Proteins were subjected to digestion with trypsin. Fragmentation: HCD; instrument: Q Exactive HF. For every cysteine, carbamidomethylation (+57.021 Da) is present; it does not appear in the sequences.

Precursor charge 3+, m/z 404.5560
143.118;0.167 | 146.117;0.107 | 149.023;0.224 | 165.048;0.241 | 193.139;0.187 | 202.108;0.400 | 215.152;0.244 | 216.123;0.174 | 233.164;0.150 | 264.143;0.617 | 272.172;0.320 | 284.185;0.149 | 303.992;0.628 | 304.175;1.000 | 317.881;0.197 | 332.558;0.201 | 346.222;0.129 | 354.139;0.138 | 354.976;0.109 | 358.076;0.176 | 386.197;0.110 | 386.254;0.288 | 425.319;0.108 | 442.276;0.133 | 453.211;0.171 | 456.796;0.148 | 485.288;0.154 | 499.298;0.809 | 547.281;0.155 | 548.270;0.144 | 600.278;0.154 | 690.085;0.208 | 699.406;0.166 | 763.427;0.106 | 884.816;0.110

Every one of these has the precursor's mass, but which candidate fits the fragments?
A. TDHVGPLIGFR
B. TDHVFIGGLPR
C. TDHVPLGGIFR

B: TDHVFIGGLPR. Match counts for b and y ions: 2 for A, 6 for B and 2 for C.

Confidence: 99%
Peak annotations: 272.172 y2; 354.139 b3; 442.276 y4; 453.211 b4; 499.298 y5; 600.278 b5